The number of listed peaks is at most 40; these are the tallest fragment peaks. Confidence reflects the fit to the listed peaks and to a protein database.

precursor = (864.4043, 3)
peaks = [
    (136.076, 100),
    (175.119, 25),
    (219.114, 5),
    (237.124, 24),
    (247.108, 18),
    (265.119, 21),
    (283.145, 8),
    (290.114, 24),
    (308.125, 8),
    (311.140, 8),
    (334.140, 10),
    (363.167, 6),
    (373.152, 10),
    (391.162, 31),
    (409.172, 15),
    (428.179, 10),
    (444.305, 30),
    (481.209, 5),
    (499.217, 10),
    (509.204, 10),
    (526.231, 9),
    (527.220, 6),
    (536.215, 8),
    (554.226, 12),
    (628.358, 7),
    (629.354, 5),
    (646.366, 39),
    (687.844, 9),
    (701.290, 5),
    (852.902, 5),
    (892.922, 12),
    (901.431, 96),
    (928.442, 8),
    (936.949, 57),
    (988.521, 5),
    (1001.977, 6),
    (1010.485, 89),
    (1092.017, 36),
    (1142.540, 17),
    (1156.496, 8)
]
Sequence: GSYTYFAPSNEAWENLDSDIRR [0.99]
Modified residues: none; Precursor error: +7.2 ppm; Intensity explained: 91%; From protein: Periostin (Postn, Q62009); Position in protein: 132-153; Species: Mus musculus
Annotated peaks: 136.076: Y immonium, 901.431: y15++, 1010.485: y17++, 936.949: y16++, 646.366: y5+, 1092.017: y18++, 391.162: b4-H2O+, 444.305: y3+, 175.119: y1+, 290.114: b3-H2O+, 237.124: internal-YT-CO, 265.119: internal-YT, 247.108: internal-YT-H2O, 1142.540: y19++, 409.172: b4+, 554.226: b5-H2O+, 892.922: y15-NH3++, 428.179: internal-PSNE, 499.217: internal-PSNEA, 687.844: y11++, 308.125: b3+, 283.145: internal-YF-CO, 928.442: y16-NH3++, 311.140: internal-YF, 628.358: y5-H2O+, 1001.977: y17-NH3++, 988.521: y8+, 701.290: b6-H2O+, 852.902: y14++, 219.114: internal-FA

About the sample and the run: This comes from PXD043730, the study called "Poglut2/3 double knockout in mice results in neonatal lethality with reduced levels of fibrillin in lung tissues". Sample: Mus musculus. Proteolysis: trypsin. Fragment spectra were generated by HCD and measured on Q Exactive.